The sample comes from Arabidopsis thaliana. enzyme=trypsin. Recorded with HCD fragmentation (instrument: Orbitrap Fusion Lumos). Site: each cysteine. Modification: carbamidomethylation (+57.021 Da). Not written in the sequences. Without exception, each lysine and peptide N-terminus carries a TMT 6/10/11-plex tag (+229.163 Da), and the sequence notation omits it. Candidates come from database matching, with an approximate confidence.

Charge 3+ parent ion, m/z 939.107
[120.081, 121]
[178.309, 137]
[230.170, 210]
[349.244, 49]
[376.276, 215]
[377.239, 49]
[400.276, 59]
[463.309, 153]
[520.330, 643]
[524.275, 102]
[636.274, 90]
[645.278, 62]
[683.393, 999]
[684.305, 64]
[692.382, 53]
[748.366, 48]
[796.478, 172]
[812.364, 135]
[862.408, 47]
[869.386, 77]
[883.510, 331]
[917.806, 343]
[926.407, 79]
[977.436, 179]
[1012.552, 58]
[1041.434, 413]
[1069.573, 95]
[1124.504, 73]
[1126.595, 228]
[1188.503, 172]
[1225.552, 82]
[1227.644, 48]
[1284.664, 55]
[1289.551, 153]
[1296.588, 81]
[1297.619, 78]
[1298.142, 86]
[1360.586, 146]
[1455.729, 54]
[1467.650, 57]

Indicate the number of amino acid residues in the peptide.
Peptide length = 23 residues.

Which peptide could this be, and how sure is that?
FM[+15.9949]CQGGDFTAGNGTGGESIYGSK (0.99)

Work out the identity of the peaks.
683.393 is y4 | 520.330 is y3 | 1041.434 is b7 | 883.510 is y6 | 1126.595 is y9 | 376.276 is y1 | 230.170 is tag ion | 977.436 is b7-CH4SO | 796.478 is y5 | 1188.503 is b8 | 1289.551 is b9 | 463.309 is y2 | 1360.586 is b10 | 812.364 is b4 | 120.081 is Imm-F | 524.275 is b2 | 1069.573 is y8 | 1225.552 is b9-CH4SO | 1296.588 is b10-CH4SO | 926.407 is b6 | 869.386 is b5 | 1124.504 is b8-CH4SO | 684.305 is b3 | 1012.552 is y7 | 1467.650 is b12-CH4SO | 1284.664 is y11 | 1455.729 is y13 | 377.239 is b1 | 349.244 is a1 | 748.366 is b4-CH4SO | 1227.644 is y10 | 862.408 is b6-CH4SO

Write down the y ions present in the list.
y1, y2, y3, y4, y5, y6, y7, y8, y9, y10, y11 and y13.

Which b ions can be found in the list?
b1, b2, b3, b4, b5, b6, b7, b8, b9 and b10.